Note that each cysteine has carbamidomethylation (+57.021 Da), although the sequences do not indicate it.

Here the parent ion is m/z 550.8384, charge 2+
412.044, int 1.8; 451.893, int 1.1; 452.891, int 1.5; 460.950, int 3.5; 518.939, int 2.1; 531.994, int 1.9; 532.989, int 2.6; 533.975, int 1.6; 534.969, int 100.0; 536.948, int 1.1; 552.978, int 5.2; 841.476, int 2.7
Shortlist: none found

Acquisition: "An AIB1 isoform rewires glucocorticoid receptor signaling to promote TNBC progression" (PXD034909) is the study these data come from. Sample source (organism): Homo sapiens. Sample conditions: strain: HEK-293T; material: cells; genotype: transient overexpression of murine AIB1 exon 5 skipped isoform (AIB1∆5); time: 24 h after transfection; treatment: pull-down with anti-AIB1 antibody; extract: AIB1 immunoprecipitate. The enzyme used for digestion was trypsin. MS/MS on Orbitrap Fusion Lumos, fragmentation by HCD.